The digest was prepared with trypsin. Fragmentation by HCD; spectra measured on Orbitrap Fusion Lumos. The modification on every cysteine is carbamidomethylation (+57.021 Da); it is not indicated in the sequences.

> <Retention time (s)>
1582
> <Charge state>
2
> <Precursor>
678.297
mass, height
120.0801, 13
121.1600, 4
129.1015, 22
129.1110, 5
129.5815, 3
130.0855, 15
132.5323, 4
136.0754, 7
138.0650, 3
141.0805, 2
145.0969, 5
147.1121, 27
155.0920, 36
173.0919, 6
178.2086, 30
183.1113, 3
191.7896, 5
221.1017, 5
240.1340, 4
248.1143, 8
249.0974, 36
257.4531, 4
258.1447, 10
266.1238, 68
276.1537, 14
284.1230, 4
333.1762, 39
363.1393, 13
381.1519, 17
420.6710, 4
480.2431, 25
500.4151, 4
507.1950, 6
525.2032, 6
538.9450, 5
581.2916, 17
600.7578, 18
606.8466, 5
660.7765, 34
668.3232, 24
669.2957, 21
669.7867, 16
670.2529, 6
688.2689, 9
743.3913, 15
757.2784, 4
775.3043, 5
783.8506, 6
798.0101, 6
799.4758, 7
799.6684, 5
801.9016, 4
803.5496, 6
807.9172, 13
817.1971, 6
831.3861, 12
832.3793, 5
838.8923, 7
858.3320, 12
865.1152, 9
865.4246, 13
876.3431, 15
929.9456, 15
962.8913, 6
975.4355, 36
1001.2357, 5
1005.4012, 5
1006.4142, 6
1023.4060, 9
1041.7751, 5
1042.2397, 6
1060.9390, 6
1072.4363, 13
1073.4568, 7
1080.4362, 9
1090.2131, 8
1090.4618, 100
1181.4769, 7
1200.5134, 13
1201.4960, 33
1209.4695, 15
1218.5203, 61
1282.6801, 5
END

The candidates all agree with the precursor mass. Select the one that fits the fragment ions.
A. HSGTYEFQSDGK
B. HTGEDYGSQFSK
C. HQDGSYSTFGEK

Choice C (HQDGSYSTFGEK). b and y ions that find a matching peak: 3 for A, 3 for B and 19 for C.

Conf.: firm, 99%
Fragment annotation: 147.1121 y1 +K, 276.1537 y2 +E, 333.1762 y3 +G, 480.2431 y4 +F, 581.2916 y5 +T, 668.3232 y6 +S, 831.3861 y7 +Y, 975.4355 y9 +GS, 1090.4618 y10 +D, 1218.5203 y11 +Q, 266.1238 b2 +HQ, 381.1519 b3 +D, 525.2032 b5 +GS, 688.2689 b6 +Y, 775.3043 b7 +S, 876.3431 b8 +T, 1023.4060 b9 +F, 1080.4362 b10 +G, 1209.4695 b11 +E, 129.1015 y1-H2O, 130.0855 y1-NH3, 258.1447 y2-H2O, 1200.5134 y11-H2O, 1201.4960 y11-NH3, 600.7578 y11-H2O(2+), 248.1143 b2-H2O, 249.0974 b2-NH3, 363.1393 b3-H2O, 507.1950 b5-H2O, 670.2529 b6-H2O, 757.2784 b7-H2O, 858.3320 b8-H2O, 1005.4012 b9-H2O, 1181.4769 a11, 669.2957 p-H2O(2+), 669.7867 p-NH3(2+), 120.0801 immonium F, 136.0754 immonium Y